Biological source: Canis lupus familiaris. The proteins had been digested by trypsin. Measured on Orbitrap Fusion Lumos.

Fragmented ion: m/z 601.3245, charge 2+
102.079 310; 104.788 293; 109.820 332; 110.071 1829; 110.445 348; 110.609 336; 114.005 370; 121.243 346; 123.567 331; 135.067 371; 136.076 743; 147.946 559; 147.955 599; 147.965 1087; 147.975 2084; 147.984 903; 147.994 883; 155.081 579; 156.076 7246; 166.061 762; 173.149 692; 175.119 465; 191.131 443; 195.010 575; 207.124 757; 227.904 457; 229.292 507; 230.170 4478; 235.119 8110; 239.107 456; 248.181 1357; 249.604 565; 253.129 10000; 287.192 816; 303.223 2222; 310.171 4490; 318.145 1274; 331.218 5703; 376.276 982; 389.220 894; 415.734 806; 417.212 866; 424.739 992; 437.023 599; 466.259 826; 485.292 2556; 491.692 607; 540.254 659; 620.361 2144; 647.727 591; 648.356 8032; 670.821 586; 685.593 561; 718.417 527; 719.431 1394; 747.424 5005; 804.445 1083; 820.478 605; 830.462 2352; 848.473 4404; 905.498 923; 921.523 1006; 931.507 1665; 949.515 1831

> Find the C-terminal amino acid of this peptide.
Histidine (H)

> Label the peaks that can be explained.
156.08	y1 +H
253.13	y2 +P
331.22	b1 +[TMT6plex]-T
485.29	b3 +PG
648.36	b4 +Y
747.42	b5 +V
848.47	b6 +T
949.52	b7 +T
235.12	y2-H2O
830.46	b6-H2O
931.51	b7-H2O
303.22	a1
620.36	a4
719.43	a5
820.48	a6
921.52	a7
155.08	internal-PG
318.15	internal-PGY
417.21	internal-PGYV
110.07	imm(H)
136.08	imm(Y)
230.17	intact tag

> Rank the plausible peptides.
[TMT6plex]-TPGYVTTPH
Estimated probability: 99%

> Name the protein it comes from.
Glutamine--tRNA ligase (QARS1, A0A8C0TDF6), residues 240 to 248.

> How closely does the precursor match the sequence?
Calculated m/z: 601.3244; error: +0.2 ppm.

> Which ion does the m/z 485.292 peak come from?
At m/z 485.292 the ion is b3, which denotes the first 3 residues (TPG), charge 1+.

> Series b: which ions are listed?
b1, b3, b4, b5, b6 and b7.